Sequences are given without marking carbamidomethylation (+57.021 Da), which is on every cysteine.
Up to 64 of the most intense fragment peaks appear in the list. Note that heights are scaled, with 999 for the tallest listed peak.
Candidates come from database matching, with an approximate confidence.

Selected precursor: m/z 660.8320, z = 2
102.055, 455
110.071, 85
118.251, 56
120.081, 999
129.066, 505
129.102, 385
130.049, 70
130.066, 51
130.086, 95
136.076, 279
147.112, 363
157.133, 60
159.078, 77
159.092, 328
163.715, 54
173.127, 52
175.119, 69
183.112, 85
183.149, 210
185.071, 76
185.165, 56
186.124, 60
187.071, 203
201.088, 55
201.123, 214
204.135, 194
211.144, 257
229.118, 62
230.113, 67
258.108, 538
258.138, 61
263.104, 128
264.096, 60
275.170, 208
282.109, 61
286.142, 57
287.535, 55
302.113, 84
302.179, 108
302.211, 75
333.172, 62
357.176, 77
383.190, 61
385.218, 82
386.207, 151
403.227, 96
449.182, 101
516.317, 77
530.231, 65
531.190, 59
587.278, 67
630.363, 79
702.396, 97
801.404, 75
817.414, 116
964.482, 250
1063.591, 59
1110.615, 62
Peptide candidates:
#1 AGEVFDWLQAGK (0.99)
PTMs: none; Mass error: -1.2 ppm; Share of listed intensity explained: 70%; Bonds covered: 10 of 11; Protein match: Enoyl reductase (ER) domain-containing protein (PHATRDRAFT_18893, B7FTU0); Measured neutral mass: 1319.649 Da; Order not shown by the fragments: A1-G2
Matched peaks: 102.055 (immonium E); 120.081 (immonium F); 129.066 (b2); 129.102 (y1-18); 130.086 (y1-17); 147.112 (y1); 159.092 (immonium W); 186.124 (y2-18); 187.071 (int(GE)); 201.123 (int(EV-28)); 204.135 (y2); 229.118 (int(EV)); 230.113 (a3); 258.108 (b3); 263.104 (int(FD)); 275.170 (y3); 286.142 (int(GEV)); 302.113 (int(DW)); 357.176 (b4); 385.218 (y4-18); 386.207 (y4-17); 403.227 (y4); 449.182 (int(FDW)); 516.317 (y5); 702.396 (y6); 817.414 (y7); 964.482 (y8)

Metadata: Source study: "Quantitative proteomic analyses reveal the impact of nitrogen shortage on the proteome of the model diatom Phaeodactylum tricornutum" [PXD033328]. Species sampled: Phaeodactylum tricornutum. Sample details: strain: Pt1 CCMP2561; material: cells; time: 7 days. The digesting enzyme was trypsin. Instrument and fragmentation method: Q Exactive HF, HCD.